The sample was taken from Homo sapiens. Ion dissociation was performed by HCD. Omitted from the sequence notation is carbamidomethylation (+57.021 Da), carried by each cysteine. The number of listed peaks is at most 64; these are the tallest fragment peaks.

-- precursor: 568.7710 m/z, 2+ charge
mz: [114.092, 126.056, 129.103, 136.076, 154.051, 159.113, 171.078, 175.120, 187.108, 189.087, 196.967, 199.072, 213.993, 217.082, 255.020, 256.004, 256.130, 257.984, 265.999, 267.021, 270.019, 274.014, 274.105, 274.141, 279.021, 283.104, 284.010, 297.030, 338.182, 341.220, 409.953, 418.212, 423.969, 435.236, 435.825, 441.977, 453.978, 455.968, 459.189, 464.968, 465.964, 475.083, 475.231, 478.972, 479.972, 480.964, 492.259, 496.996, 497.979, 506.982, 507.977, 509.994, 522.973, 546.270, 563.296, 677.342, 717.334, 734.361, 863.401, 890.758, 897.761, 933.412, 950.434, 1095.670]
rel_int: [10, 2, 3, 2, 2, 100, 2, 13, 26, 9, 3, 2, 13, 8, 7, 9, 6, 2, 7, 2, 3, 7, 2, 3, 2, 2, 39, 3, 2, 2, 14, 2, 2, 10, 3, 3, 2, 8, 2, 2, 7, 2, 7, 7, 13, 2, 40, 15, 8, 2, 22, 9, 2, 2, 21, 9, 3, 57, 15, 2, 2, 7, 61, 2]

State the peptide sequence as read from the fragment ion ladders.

The 2+ precursor ion, m/z 568.7710, has neutral mass 1135.527 Da.

y-ion series, C-terminus onward, starting at 19.018 (water plus a proton):
y1 175.120: +156.102 = R
y2 338.182: +163.062 = Y
y3 435.236: +97.054 = P
y4 492.259: +57.023 = G
y5 563.296: +71.037 = A
y6 677.342: +114.046 = N
y7 734.361: +57.019 = G
y8 863.401: +129.040 = E
y9 950.434: +87.033 = S
Step from the last y ion to MH+: 186.10 = possibly S + V

b ladder as read from the N-terminus, with a proton (1.007) as the base:
b2 187.108: +186.101 = possibly S + V
b3 274.141: +87.033 = S

The steps fix [186.101]SEGNAGPYR, where a mass stands for residues that they leave open.

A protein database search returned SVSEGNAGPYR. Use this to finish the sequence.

186.101 Da is SV, whose residues add up to 186.100.
Peptide mass: 1135.526 Da (calculated).

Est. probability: 99%
Identified fragments:
  136.076 immonium Y
  159.113 a2
  175.120 y1
  187.108 b2
  189.087 internal SE-CO
  199.072 internal SE-H2O
  217.082 internal SE
  256.130 b3-H2O
  274.105 internal SEG
  274.141 b3
  338.182 y2
  418.212 y3-NH3
  435.236 y3
  475.231 y4-NH3
  492.259 y4
  546.270 y5-NH3
  563.296 y5
  677.342 y6
  717.334 y7-NH3
  734.361 y7
  863.401 y8
  933.412 y9-NH3
  950.434 y9